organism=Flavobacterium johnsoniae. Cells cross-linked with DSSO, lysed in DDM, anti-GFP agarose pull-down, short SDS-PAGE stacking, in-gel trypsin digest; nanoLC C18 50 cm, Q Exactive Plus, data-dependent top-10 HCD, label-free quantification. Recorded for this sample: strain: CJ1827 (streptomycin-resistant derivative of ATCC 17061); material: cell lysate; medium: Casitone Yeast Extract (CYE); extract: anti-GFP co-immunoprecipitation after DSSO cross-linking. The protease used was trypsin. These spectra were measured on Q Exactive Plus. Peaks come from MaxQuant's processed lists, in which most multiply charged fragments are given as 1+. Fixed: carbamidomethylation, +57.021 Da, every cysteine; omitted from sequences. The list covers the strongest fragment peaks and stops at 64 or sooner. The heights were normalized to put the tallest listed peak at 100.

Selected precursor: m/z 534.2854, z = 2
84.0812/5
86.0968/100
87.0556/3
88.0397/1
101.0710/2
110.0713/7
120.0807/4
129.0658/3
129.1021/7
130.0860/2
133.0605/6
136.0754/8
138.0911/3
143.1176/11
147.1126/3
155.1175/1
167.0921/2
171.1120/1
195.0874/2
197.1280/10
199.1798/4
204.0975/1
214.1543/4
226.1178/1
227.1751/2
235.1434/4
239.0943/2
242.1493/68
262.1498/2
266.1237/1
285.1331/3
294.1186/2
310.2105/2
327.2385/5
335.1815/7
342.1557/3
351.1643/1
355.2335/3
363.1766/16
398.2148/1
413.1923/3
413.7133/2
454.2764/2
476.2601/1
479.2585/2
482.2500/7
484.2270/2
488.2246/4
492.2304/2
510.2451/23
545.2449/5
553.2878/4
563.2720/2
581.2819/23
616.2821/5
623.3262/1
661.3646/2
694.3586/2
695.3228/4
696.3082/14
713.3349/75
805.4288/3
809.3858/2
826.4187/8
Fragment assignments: 147.11 y1 +K, 713.33 y7, 826.42 y8 +I, 413.71 y8^2+, 129.07 b2 +GA, 242.15 b3 +I, 355.23 b4 +I, 129.10 y1-18, 130.09 y1-17, 695.32 y7-18, 696.31 y7-17, 809.39 y8-17, 101.07 a2, 214.15 a3, 327.24 a4, 167.09 internal HG-28, 195.09 internal HG, 199.18 internal II-28, 227.18 internal II, 84.08 immonium K-17, 86.10 immonium L/I, 87.06 immonium N, 110.07 immonium H
Leading candidate: GAIISNHGGNK (0.70) / anything else (0.30)
Observed mass: 1066.556 Da